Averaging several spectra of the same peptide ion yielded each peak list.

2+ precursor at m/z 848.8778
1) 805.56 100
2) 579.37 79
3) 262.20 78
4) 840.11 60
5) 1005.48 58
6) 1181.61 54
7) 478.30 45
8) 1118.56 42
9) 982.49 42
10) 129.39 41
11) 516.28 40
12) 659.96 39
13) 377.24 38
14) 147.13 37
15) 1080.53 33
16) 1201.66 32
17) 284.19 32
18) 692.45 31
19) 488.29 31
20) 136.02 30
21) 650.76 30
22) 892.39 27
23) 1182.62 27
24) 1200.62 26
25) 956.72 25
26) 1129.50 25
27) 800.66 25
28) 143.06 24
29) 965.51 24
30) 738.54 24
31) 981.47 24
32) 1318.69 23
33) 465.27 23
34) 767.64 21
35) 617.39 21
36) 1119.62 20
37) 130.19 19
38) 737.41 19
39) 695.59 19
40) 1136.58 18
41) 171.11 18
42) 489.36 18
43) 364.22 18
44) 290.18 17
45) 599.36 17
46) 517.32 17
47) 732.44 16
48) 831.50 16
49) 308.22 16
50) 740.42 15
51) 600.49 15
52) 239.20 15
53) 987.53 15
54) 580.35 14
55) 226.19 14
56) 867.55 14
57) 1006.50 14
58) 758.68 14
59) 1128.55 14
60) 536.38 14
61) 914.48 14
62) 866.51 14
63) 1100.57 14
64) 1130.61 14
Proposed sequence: YGSAHTDC[Carbamidomethyl]IITTDDK (confidence 0.99)
Calculated mass: 1695.7410 Da | Matched intensity: 61% | Bonds covered: 13 of 14 | Order not fixed by the main ion series: G2-S3
Assigned peaks: y1 (147.13), y2 (262.20), b3-H2O (290.18), b3 (308.22), y3 (377.24), y4 (478.30), a5 (488.29), b5 (516.28), b5 isotope (517.32), y5 (579.37), y5 isotope (580.35), b6-H2O (599.36), b6 (617.39), y11++ (659.96), y6 (692.45), y12++ (695.59), b7 (732.44), y14++ (767.64), y7 (805.56), prec-H2O++ (840.11), b8 (892.39), y8 (965.51), b9-H2O (987.53), b9 (1005.48), b9 isotope (1006.50), y9 (1080.53), b10-H2O (1100.57), b10 (1118.56), b10 isotope (1119.62), y10 (1181.61), y10 isotope (1182.62), y11 (1318.69)

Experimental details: Organism: Zea mays. Ions fragmented via HCD. Low-resolution MS/MS; allow 0.5 m/z on fragment masses.